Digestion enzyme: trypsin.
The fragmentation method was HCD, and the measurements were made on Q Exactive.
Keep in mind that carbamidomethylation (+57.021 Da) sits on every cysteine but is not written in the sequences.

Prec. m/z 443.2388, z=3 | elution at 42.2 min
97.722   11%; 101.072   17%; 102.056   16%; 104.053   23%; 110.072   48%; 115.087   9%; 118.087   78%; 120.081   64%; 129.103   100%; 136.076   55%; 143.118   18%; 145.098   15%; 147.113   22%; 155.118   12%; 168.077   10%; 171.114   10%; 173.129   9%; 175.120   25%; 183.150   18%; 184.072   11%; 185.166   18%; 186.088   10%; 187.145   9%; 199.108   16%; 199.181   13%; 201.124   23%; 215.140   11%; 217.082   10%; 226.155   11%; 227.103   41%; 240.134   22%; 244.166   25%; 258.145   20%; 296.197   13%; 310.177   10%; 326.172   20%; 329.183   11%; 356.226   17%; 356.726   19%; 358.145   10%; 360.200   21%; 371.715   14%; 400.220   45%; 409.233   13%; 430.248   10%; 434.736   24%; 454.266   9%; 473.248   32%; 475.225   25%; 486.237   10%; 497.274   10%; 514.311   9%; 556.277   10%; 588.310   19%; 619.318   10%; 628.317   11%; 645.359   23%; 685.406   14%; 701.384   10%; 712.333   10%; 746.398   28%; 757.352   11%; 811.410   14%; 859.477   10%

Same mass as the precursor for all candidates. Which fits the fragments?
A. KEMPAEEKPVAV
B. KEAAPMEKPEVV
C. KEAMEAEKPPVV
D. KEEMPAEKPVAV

Option B.

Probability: 99%
Explained peaks:
y(1): 118.09
b(2): 258.15
b(3): 329.18
b(4): 400.22
b(5): 497.27
b(6): 628.32
b(7): 757.35
b(10)++: 556.28
b(2)-H2O: 240.13
Imm-E: 102.06
Imm-M: 104.05